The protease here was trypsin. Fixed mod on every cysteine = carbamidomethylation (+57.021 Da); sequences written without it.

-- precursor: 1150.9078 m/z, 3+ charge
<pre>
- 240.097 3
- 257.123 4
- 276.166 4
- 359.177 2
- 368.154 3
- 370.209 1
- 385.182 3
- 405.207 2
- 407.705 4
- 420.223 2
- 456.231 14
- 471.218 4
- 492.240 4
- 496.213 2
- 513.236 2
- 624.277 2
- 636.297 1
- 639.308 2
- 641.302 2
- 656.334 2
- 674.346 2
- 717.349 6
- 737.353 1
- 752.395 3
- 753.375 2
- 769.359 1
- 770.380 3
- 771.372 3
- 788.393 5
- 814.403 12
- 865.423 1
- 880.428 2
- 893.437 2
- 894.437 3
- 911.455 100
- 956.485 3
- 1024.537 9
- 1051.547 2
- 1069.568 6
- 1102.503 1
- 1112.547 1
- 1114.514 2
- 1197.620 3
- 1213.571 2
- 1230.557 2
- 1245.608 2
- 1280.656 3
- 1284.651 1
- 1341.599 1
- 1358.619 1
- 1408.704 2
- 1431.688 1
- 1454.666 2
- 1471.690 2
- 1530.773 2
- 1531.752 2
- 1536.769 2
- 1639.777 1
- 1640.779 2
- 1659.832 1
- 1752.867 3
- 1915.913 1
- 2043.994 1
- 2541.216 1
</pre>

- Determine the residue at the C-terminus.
  Arginine, symbol R.

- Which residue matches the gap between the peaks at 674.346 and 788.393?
  A gap of 114.047 fits asparagine (N), residue mass 114.043.

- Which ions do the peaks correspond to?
  257.123: int QQ; 276.166: y2+; 359.177: y6++; 370.209: int QQL; 385.182: int QQQ; 405.207: y3+; 407.705: y7++; 420.223: int PPPQ; 456.231: y8++; 471.218: int PGTTN; 492.240: y4+; 513.236: int QQQQ; 636.297: int PPPQSE; 656.334: b7-H2O+; 674.346: b7+; 717.349: y6+; 770.380: b8-H2O+; 771.372: b8-NH3+; 788.393: b8+; 814.403: y7+; 893.437: y8-H2O+; 894.437: y8-NH3+; 911.455: y8+; 956.485: b10+; 1024.537: y9+; 1051.547: b11-H2O+; 1069.568: b11+; 1197.620: b12+; 1280.656: y11+; 1284.651: b13+; 1408.704: y12+; 1431.688: b14+; 1536.769: y13+

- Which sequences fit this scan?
  LGFPGTTNPAIQSM(ox)VQQQQQQQLPPPQSETR (prob. 99%)